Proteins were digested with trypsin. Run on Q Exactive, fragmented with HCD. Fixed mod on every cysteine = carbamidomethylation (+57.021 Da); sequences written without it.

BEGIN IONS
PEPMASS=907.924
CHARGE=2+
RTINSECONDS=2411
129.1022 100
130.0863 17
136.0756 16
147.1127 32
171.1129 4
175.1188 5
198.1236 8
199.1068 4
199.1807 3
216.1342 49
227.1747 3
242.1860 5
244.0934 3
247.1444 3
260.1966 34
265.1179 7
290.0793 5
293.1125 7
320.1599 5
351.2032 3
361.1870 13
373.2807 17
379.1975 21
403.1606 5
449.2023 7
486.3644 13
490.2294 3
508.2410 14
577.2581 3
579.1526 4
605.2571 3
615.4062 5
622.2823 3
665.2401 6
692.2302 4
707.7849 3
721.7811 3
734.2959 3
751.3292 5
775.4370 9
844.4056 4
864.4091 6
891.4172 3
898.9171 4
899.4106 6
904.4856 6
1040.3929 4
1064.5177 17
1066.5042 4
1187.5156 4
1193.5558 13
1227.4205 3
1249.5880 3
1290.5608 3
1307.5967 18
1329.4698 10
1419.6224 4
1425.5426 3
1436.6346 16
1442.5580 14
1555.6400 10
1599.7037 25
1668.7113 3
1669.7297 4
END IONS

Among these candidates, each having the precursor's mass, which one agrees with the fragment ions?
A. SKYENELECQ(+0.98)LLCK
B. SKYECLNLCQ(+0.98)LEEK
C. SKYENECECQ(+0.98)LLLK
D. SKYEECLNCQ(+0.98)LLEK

Answer: C
Matched b and y fragment ions: 13 for A, 9 for B, 25 for C and 9 for D.

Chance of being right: 99%
Fragment assignments: 129.1022 y1-H2O; 130.0863 y1-NH3; 136.0756 imm Y; 147.1127 y1; 198.1236 b2-H2O; 199.1068 b2-NH3; 199.1807 int(LL-CO); 216.1342 b2; 227.1747 int(LL); 242.1860 y2-H2O; 244.0934 int(EN); 260.1966 y2; 265.1179 int(YE-CO); 290.0793 int(EC); 293.1125 int(YE); 351.2032 a3; 361.1870 b3-H2O; 373.2807 y3; 379.1975 b3; 486.3644 y4; 490.2294 b4-H2O; 508.2410 b4; 579.1526 int(ECEC); 605.2571 b5-NH3; 615.4062 y5; 622.2823 b5; 665.2401 b10^2; 721.7811 b11^2; 734.2959 b6-NH3; 751.3292 b6; 775.4370 y6; 864.4091 y13^2; 898.9171 p-H2O^2; 899.4106 p-NH3^2; 904.4856 y7; 1040.3929 b8; 1064.5177 y8; 1193.5558 y9; 1290.5608 y10-NH3; 1307.5967 y10; 1329.4698 b10; 1419.6224 y11-NH3; 1436.6346 y11; 1442.5580 b11; 1555.6400 b12; 1599.7037 y12; 1668.7113 b13